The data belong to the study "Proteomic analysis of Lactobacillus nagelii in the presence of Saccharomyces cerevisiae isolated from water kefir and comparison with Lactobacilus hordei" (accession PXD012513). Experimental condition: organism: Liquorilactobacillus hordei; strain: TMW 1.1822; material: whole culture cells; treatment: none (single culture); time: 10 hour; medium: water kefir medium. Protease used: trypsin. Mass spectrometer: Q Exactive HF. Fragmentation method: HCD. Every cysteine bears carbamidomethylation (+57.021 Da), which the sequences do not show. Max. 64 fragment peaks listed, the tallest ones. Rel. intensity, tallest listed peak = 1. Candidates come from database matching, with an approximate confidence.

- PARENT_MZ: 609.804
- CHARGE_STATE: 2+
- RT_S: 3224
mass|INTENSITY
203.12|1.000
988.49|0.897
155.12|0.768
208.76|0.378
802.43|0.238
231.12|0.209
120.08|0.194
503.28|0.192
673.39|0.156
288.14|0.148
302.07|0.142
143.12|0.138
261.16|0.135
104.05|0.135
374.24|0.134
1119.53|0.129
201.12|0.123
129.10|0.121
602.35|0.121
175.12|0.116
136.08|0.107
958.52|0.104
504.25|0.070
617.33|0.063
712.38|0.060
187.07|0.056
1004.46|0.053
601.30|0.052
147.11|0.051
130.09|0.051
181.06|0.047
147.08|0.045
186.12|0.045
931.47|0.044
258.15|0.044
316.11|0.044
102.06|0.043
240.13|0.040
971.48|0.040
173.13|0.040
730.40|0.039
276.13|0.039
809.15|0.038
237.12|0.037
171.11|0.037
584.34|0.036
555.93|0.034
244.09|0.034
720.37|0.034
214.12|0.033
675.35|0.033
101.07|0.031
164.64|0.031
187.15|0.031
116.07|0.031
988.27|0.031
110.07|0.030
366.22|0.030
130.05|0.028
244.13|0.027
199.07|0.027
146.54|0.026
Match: VMGEEAVELNK (prob. 99%)
Calculated mass: 1217.5962 Da | Bonds covered: 10 of 10 | Measured neutral mass: 1217.593 Da | Order taken from the database: none
Assigned peaks: 102.06 is imm(E), 104.05 is imm(M), 129.10 is y1-H2O, 130.09 is y1-NH3, 143.12 is int. AV-CO, 147.11 is y1, 171.11 is int. AV, 187.07 is int. GE, 203.12 is a2, 231.12 is b2, 244.13 is y2-NH3, 261.16 is y2, 288.14 is b3, 316.11 is int. GEE, 374.24 is y3, 503.28 is y4, 584.34 is y5-H2O, 601.30 is precursor-NH3++, 602.35 is y5, 673.39 is y6, 802.43 is y7, 931.47 is y8, 988.49 is y9, 1119.53 is y10